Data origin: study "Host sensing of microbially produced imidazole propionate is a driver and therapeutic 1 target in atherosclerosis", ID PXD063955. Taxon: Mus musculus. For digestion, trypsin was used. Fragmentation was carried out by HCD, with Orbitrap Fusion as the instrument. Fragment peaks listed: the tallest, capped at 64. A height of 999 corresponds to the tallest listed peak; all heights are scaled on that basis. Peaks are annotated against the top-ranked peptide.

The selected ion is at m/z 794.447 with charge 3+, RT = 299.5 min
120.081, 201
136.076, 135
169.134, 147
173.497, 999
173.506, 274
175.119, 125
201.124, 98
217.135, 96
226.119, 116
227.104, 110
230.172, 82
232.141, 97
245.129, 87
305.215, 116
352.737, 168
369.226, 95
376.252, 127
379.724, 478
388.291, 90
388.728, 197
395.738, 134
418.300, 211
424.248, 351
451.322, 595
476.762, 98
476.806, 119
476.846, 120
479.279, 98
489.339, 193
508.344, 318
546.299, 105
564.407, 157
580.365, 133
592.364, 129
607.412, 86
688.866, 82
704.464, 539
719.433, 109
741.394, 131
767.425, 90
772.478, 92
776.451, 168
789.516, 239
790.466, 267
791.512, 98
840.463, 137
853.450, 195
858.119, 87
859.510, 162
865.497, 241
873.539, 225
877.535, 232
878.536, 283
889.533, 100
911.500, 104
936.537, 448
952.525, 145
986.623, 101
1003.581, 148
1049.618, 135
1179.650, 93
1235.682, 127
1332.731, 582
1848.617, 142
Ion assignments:
mz,ion
1332.731,y12
936.537,b7
865.497,b6
120.081,immonium F
776.451,b5-H2O
859.510,y8
1049.618,b8
592.364,b3
1235.682,y11
175.119,y1
305.215,intact tag
546.299,y5
479.279,b2
232.141,y2
Sequence: [+304.2071]-SSLTTAALPFTQSILSQVGR
Confidence in the match: 0.99
Mods: a TMTpro tag on the N-terminus | Monoisotopic mass: 2380.3287 Da | Cleavages seen: 10 of 19 | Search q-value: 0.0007 | Species: Mus musculus | Observed mass: 2380.319 Da | Residues the ladder does not order: S1-S2, T4-A6, F10-Q12, S13-L15, S16-V18